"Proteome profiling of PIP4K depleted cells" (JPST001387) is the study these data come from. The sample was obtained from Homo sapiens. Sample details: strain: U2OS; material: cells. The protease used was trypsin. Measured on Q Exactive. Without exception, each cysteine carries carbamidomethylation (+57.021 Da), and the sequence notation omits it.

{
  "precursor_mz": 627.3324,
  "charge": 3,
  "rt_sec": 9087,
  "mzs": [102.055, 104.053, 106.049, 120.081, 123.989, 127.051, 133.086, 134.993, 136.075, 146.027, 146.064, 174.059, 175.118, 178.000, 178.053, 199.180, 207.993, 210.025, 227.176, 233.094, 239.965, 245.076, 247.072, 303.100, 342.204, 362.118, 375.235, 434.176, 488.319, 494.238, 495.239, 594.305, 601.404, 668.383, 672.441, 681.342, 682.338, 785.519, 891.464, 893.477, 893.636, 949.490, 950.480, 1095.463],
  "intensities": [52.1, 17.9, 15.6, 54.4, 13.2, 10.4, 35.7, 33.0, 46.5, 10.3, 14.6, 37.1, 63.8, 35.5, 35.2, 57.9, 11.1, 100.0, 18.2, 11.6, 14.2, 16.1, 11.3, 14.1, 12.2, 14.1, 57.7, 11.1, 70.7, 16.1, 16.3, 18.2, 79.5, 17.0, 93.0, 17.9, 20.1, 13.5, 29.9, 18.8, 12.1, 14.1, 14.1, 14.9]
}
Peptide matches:
1. IIDYSQMDELALLSLR (0.99)
Chemical formula: C83H138N20O27S | Matched intensity: 48% | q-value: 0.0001 | Protein's organism: Homo sapiens | Observed mass: 1878.975 Da
Fragment annotation: 102.055 imm. E, 104.053 imm. M, 136.075 imm. Y, 175.118 y1, 199.180 a2, 227.176 b2, 245.076 internal DE, 342.204 b3, 375.235 y3, 488.319 y4, 601.404 y5, 672.441 y6, 785.519 y7, 1095.463 b9